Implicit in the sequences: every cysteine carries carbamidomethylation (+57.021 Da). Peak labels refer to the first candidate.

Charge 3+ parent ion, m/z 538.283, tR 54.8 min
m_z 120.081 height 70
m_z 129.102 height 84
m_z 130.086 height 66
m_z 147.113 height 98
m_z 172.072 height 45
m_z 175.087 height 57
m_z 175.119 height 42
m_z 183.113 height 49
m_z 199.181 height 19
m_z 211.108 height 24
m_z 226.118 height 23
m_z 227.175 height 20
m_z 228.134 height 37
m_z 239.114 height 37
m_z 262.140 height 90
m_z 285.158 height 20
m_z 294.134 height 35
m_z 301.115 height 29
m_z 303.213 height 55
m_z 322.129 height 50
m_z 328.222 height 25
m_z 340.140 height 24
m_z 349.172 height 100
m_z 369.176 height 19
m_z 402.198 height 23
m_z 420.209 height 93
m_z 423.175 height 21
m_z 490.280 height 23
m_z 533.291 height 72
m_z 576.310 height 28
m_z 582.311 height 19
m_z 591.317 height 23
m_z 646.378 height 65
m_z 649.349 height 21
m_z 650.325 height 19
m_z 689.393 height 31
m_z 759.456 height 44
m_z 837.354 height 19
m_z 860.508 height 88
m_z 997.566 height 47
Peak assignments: 147.11 -> y1, 262.14 -> y2, 349.17 -> y3, 175.09 -> y3^2, 420.21 -> y4, 533.29 -> y5, 646.38 -> y6, 759.46 -> y7, 860.51 -> y8, 997.57 -> y9, 228.13 -> b2, 285.16 -> b3, 129.10 -> y1-18, 130.09 -> y1-17, 402.20 -> y4-18, 490.28 -> y9-18^2, 591.32 -> y10-18^2, 211.11 -> b2-17, 837.35 -> b7-17, 172.07 -> int(NG), 199.18 -> int(II-28), 227.18 -> int(II), 239.11 -> int(HT), 301.12 -> int(NGE), 328.22 -> int(TII), 340.14 -> int(W(+15.99)H)
Top candidate: INGEW(+15.99)HTIILASDK
Certainty: 70%
Close rivals: n/a
Observed mass: 1611.827 Da

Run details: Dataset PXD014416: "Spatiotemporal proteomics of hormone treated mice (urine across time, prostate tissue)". Derived from Mus musculus. The sample: material: urine; treatment: untreated (before hormone pellet); time: 0 weeks. The protease used was trypsin. Spectra were recorded on Q Exactive using HCD fragmentation.